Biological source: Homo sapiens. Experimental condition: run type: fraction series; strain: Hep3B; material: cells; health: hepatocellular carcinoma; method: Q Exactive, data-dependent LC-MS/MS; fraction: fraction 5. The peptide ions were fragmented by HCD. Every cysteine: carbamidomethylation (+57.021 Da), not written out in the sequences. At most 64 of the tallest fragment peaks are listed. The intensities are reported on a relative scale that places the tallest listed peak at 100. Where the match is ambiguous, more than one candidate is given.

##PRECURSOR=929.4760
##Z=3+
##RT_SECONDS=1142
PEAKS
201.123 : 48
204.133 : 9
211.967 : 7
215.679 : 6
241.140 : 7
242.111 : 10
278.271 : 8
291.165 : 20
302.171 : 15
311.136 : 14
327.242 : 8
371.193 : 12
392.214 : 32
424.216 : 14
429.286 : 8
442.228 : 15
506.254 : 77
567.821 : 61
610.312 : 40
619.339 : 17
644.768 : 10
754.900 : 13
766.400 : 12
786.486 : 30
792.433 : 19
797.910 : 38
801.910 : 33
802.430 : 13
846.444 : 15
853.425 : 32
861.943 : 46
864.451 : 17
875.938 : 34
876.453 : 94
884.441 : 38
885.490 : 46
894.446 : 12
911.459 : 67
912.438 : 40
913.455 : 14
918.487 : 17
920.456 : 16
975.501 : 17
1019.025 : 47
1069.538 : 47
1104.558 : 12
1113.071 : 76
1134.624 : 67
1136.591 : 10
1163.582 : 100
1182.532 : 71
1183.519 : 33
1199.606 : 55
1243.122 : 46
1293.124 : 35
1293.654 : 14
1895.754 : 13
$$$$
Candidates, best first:
  SLTSATSTSNIQSSASQPPRPQQGQVK as its M+1 isotope, probability 0.90
Chemical formula: C114H193N37O44 | Share of listed intensity explained: 40% | Order not shown by the fragments: S1-L2, S4-A5, S13-Q17, P18-K27
Labelled peaks: 201.123 = b2; 302.171 = b3; 371.193 = b4-H2O; 442.228 = b5-H2O; 567.821 = y10++; 797.910 = y15++; 853.425 = y16-NH3++; 861.943 = y16++; 918.487 = y17++; 975.501 = y18++; 1019.025 = y19++; 1069.538 = y20++; 1104.558 = y21-NH3++; 1113.071 = y21++; 1134.624 = y10; 1163.582 = y22++; 1293.124 = y25++